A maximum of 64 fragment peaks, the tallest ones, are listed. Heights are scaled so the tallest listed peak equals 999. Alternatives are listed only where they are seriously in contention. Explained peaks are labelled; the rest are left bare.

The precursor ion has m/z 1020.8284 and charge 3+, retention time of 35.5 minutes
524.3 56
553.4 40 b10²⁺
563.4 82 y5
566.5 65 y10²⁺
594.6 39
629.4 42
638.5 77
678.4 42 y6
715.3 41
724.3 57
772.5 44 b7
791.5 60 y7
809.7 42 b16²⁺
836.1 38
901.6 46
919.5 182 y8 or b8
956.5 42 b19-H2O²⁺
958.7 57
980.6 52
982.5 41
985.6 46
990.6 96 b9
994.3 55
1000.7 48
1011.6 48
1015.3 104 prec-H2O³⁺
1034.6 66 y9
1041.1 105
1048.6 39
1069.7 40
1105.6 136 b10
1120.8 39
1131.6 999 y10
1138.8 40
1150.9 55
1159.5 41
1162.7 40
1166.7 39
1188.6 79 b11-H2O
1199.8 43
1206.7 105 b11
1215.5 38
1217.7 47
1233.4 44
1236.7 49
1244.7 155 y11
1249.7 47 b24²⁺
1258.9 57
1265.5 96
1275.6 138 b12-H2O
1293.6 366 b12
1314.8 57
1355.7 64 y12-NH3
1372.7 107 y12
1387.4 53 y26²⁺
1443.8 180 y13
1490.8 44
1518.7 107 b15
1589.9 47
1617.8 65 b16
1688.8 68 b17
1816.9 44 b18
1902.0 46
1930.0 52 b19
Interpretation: ASEGD[Carbamidomethyl]RVFADTSPGAVAQIPDQLDVTGMR
Chance of being right: 0.35
Not ruled out: ASEGDRVFAD[Carbamidomethyl]TSPGAVAQIPDQLDVTGMR [0.15]; ASE[Carbamidomethyl]GDRVFADTSPGAVAQIPDQLDVTGMR [0.05]; [Carbamidomethyl]-ASEGDRVFADTSPGAVAQIPDQLDVTGMR [0.05]
The peaks do not settle the modification site.

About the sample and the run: Experimental condition: run type: fraction series; organism: Candidatus Nanohaloarchaeum antarcticus with Halorubrum lacusprofundi (enrichment co-culture); material: cells (whole cell protein extract); extract: SDS-PAGE gel slice, in-gel trypsin digest; fraction: gel slice 52-95 kDa. Digest: trypsin. These spectra were measured on Orbitrap Fusion Lumos. Fragment masses are of low resolution, good to about 0.5 m/z.